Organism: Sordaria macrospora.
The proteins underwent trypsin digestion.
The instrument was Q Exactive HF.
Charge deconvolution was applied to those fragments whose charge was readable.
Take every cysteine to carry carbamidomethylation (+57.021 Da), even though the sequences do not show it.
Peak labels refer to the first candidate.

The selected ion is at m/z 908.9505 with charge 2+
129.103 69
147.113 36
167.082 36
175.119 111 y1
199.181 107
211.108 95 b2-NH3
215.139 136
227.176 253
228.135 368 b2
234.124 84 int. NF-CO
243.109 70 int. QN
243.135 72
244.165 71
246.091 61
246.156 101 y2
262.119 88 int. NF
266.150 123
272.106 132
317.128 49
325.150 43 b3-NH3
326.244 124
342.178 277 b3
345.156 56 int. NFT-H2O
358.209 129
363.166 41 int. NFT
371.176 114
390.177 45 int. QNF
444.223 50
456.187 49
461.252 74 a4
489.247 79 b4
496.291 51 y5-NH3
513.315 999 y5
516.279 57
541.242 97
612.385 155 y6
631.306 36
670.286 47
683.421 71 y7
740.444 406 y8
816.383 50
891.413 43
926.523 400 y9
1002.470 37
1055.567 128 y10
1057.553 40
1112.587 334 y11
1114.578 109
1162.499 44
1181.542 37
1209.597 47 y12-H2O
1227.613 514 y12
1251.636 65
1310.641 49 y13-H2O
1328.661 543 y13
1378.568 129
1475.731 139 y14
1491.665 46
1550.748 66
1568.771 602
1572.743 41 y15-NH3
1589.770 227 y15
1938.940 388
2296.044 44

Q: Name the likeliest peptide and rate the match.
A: VQNFTN(deam)GEWGAVPAVAR, probability 99%

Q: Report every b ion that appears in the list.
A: b2, b3 and b4.